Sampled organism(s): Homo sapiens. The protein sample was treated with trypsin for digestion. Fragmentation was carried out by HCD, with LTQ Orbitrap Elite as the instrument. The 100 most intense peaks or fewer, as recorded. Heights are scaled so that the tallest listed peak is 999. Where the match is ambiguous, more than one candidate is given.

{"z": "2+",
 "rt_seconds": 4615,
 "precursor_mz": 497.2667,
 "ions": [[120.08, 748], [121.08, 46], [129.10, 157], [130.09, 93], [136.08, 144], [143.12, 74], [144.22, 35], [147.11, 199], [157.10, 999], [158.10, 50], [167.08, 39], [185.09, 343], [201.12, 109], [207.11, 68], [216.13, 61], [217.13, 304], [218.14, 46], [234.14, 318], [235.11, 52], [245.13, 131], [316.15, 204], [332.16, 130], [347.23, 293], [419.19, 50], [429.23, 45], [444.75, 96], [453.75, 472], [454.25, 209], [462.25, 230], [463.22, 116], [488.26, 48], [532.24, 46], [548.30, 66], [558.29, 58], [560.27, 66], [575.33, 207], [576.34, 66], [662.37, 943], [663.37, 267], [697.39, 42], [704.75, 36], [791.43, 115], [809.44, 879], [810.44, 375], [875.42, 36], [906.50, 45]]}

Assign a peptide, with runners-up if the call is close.
SPFSLDLSK (prob. 0.99)

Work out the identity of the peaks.
y1+ at 147.11 | y2+ at 234.14 | y3+ at 347.23 | y4+ at 462.25 | y5+ at 575.33 | y6+ at 662.37 | y7+ at 809.44 | y8+ at 906.50 | y8++ at 453.75 | b2+ at 185.09 | b3+ at 332.16 | b4+ at 419.19 | y1-H2O+ at 129.10 | y1-NH3+ at 130.09 | y2-H2O+ at 216.13 | y7-H2O+ at 791.43 | y8-H2O++ at 444.75 | b2-H2O+ at 167.08 | a2+ at 157.10 | precursor-H2O++ at 488.26 | SL internal at 201.12 | FS-CO internal at 207.11 | PF-CO internal at 217.13 | FS internal at 235.11 | PF internal at 245.13 | SLD internal at 316.15 | SLDL internal at 429.23 | FSLD internal at 463.22 | PFSLD internal at 560.27 | imm(F) at 120.08 | imm(F) iso1 at 121.08 | a2+ iso1 at 158.10 | PF-CO internal iso1 at 218.14 | y8++ iso1 at 454.25 | y5+ iso1 at 576.34 | y6+ iso1 at 663.37 | y7+ iso1 at 810.44